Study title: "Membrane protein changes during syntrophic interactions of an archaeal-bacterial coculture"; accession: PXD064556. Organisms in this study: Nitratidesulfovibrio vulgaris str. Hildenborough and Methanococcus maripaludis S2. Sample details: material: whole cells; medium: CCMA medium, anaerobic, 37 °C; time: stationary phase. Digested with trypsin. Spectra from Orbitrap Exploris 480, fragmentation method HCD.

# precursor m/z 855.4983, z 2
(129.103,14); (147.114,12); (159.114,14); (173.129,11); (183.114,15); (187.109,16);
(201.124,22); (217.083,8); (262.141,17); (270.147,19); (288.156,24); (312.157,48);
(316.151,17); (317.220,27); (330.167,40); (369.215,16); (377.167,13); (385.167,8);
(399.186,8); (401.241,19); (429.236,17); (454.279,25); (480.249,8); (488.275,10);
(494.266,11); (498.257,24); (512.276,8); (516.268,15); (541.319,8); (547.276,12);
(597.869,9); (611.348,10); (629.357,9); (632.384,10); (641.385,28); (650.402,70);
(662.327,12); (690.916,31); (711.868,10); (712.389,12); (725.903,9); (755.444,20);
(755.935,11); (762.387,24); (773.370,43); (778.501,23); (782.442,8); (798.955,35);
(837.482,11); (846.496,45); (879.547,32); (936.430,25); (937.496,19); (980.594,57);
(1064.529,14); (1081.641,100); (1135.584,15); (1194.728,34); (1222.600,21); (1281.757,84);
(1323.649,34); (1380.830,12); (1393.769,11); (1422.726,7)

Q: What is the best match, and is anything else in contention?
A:
#1 ISEVSLTTTKPVHGLK 0.99

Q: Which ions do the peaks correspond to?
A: 1081.64 y10, 1281.76 y12, 650.40 y6, 980.59 y9, 312.16 b3-H2O, 846.50 precursor-H2O^2, 330.17 b3, 798.96 y15^2, 1194.73 y11, 879.55 y8, 690.92 y13^2, 641.39 y12^2, 317.22 y3, 454.28 y4, 498.26 b5-H2O, 778.50 y7, 201.12 b2, 755.44 y14^2, 401.24 a4, 429.24 b4, 316.15 int. SEV, 187.11 int. VS, 183.11 b2-H2O, 516.27 b5, 159.11 int. VS-CO, 129.10 y1-H2O, 147.11 y1, 1380.83 y13, 712.39 b7-H2O, 173.13 a2, 1393.77 b13, 488.28 a5, 611.35 b6-H2O, 632.38 y12-H2O^2, 597.87 y11^2, 725.90 b14^2, 629.36 b6, 782.44 b15^2, 541.32 y10^2, 217.08 int. SE

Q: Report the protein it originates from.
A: L-aspartate dehydrogenase (nadX, Q6LZ92, Methanococcus maripaludis), residues 139 to 154.

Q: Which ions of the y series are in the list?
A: y1, y3, y4, y6, y7, y8, y9, y10, y11, y12, y13, y14 and y15.

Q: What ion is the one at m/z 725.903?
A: At m/z 725.903: b14^2, corresponding to the first 14 residues (ISEVSLTTTKPVHG), charge 2+.